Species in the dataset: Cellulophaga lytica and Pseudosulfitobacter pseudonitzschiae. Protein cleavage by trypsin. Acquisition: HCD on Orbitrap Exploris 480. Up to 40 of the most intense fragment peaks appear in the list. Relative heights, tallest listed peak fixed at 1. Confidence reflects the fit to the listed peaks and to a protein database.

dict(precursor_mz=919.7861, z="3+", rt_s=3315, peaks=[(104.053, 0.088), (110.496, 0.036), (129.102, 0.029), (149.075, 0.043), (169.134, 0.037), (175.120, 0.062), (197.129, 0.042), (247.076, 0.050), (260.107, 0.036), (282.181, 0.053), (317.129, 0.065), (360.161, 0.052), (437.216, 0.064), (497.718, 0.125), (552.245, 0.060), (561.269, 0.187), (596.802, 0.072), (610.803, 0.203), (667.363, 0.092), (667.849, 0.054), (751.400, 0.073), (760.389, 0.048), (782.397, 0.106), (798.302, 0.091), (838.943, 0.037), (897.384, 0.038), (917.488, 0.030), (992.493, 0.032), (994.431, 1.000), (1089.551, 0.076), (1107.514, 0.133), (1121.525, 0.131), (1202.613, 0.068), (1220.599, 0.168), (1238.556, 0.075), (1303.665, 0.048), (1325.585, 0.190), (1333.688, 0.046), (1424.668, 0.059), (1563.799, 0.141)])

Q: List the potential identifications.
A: MDLFKTAGQEVIVSMLPVMDDFDR
Probability: 99%

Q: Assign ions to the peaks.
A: imm M = 104.053, internal PV-CO = 169.134, y1 = 175.120, internal PV = 197.129, b2 = 247.076, b3 = 360.161, y3 = 437.216, y8(2+) = 497.718, y4 = 552.245, b10(2+) = 561.269, b11(2+) = 610.803, b14-H2O(2+) = 751.400, b14(2+) = 760.389, y6 = 798.302, y7 = 897.384, b9 = 992.493, y8 = 994.431, y9 = 1107.514, b10 = 1121.525, b11 = 1220.599, y10 = 1238.556, y11 = 1325.585, b12 = 1333.688, y12 = 1424.668

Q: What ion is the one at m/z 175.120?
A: m/z 175.120 is identified as y1, representing the last residue (R), charge 1+.

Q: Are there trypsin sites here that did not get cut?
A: 1 found, after K5.

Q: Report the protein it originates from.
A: Protein GrpE (grpE, F0RHR0, Cellulophaga lytica), residues 73 to 96.